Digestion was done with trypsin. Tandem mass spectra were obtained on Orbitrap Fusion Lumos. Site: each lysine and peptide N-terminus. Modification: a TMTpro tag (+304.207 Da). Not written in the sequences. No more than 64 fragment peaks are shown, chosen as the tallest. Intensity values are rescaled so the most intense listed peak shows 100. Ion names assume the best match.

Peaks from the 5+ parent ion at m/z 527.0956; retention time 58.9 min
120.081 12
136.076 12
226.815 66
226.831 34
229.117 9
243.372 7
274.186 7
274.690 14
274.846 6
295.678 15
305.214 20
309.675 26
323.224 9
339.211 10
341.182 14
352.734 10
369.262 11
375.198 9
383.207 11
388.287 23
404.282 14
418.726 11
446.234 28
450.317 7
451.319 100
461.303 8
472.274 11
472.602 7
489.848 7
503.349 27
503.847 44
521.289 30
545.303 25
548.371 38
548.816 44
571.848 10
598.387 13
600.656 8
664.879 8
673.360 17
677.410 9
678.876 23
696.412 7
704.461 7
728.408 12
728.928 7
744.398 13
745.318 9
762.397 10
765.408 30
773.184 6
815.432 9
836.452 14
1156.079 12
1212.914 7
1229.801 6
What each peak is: y1 +K 451.319, y4 +PGV 704.461, y4 2+ 352.734, b1 2+ +K 369.262, b4 2+ +PM[Oxidation]D 548.816, b6 2+ +PY 678.876, b7 2+ +V 728.408, imm(Y) 136.076, whole tag 305.214
Interpretation: KPM[Oxidation]DPYVVEEDPGVK (0.90)
PTMs: oxidation on M3; Chemical formula: C100[13C]21H194N20[15N]6O35S; Monoisotopic mass: 2630.4447 Da; Precursor mass error: -1.2 ppm; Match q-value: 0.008